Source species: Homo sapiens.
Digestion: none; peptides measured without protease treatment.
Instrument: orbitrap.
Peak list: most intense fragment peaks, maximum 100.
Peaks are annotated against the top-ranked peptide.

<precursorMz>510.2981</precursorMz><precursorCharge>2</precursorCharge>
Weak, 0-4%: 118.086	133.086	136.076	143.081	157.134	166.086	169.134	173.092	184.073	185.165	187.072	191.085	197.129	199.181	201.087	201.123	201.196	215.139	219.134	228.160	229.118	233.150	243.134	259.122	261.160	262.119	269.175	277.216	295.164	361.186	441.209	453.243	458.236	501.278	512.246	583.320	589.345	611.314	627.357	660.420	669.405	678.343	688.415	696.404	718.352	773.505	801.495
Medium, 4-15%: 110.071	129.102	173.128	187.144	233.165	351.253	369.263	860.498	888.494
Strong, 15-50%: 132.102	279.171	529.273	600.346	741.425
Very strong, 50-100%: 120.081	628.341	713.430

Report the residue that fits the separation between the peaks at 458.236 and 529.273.
Taking the difference yields 71.037, in agreement with alanine (A), residue mass 71.037.

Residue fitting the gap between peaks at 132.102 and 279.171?
Between the peaks lies a gap of 147.069, matching phenylalanine (F), for which the residue mass is 147.068.

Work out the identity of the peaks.
y1 +L at 132.102 | y2 +F at 279.171 | b4 at 458.236 | b5 +A at 529.273 | b6 +V at 628.341 | b7 +I at 741.425 | b8 +F at 888.494 | y2-H2O at 261.160 | b4-NH3 at 441.209 | b5-NH3 at 512.246 | b6-NH3 at 611.314 | a5 at 501.278 | a6 at 600.346 | a7 at 713.430 | a8 at 860.498 | internal-AA at 143.081 | internal-TA at 173.092 | imm. F at 120.081

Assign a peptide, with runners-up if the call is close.
RETAAVIFL
ID confidence: 0.99
Could also be: n/a

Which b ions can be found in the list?
b4, b5, b6, b7 and b8.

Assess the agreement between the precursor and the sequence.
The error is +0.5 ppm, given a calculated m/z of 510.2978.

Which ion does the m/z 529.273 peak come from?
Peak m/z 529.273 -> b5: the first 5 residues (RETAA), charge 1+.

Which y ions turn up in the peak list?
y1 and y2.